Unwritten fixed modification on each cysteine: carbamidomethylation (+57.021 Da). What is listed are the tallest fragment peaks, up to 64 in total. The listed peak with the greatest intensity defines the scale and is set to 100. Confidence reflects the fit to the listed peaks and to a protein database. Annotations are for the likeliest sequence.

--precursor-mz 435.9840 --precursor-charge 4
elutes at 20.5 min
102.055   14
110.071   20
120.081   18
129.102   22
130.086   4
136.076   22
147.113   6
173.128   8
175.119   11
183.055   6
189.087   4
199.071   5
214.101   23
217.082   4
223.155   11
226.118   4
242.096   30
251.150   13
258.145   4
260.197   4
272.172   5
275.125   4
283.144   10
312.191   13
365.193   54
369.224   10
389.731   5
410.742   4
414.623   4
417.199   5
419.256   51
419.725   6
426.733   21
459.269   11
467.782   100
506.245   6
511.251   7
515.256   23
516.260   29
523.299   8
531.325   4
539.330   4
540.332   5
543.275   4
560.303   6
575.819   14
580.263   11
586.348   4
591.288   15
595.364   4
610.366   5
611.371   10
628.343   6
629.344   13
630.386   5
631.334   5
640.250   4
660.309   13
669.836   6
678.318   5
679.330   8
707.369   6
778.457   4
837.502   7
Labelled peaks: y1 (175.119), y2 (272.172), y7 (837.502), y7++ (419.256), y8++ (467.782), y8+++ (312.191), y10++ (575.819), b2 (251.150), b4 (365.193), b6 (591.288), b7 (678.318), y5-NH3 (595.364), y7-NH3++ (410.742), y8-NH3++ (459.269), y9-H2O++ (523.299), y11-H2O++ (631.334), b7-H2O (660.309), a2 (223.155), internal-ES-CO (189.087), internal-ES-H2O (199.071), internal-ES (217.082), internal-PQ (226.118), immonium E (102.055), immonium H (110.071)
Proposed sequence: HIGGPESEPPQALRPR [0.99]
PTMs: none
Error: +0.1 ppm
Bonds covered: 8 of 15
From protein: Chloride channel CLIC-like protein 1 (CLCC1, Q96S66)
Organism: Homo sapiens
Observed mass: 1739.907 Da

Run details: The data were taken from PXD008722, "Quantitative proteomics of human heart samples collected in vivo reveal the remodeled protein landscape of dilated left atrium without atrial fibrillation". Species: Homo sapiens. Sample conditions: material: right atrium biopsy; clinical group: mitral valve regurgitation; fraction: 6. Enzyme: trypsin. MS/MS on Q Exactive, fragmentation by HCD.